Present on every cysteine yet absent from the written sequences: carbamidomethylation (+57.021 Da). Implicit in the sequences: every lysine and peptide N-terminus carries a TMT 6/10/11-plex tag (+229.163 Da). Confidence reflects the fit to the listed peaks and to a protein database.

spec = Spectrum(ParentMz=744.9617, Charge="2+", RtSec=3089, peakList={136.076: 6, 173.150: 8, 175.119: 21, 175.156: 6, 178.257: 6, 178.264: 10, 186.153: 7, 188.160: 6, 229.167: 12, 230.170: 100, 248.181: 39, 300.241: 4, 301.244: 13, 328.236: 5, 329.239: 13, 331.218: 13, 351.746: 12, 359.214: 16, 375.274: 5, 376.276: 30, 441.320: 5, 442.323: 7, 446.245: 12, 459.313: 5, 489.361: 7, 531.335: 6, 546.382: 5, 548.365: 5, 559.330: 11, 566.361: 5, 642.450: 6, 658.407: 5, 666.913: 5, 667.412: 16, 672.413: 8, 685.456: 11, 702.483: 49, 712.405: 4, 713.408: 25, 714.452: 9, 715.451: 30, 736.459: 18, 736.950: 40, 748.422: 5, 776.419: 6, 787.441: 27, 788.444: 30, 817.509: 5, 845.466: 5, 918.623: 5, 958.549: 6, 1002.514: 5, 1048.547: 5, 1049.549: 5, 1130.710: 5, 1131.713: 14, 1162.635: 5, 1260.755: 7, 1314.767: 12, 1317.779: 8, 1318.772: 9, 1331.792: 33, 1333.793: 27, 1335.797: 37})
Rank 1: ESLIDGIKR [fair, 70%]; else ESILDGLKR [speculative, 30%]
I/L variants: identical fragment masses.
Observed mass: 1487.909 Da
Ion assignments, assuming the first:
y1	175.119
cleaved tag	230.170
a1	331.218
y4(2+)	351.746
b1	359.214
b2	446.245
a3	531.335
b3	559.330
b4	672.413
y4-NH3	685.456
y4	702.483
b5	787.441
y5	817.509
y8	1130.710
Probably mixed in: VLSSCPEIK/2 at m/z 745.94, with y1 376.276, b2 442.323, y2 489.361, y4 715.451, b5 776.419, b7 1002.514, y7 1049.549, y8 1162.635

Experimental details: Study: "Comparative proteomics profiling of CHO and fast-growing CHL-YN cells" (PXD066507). Species of origin: Cricetulus griseus. Conditions of this sample: tmt channels: CHO-K1-IgG cells, CHL-YN-IgG cells, lung tissue (triplicates); fraction: 12. Proteolytic enzyme: trypsin. The fragmentation method was HCD, and the measurements were made on Orbitrap Fusion Lumos.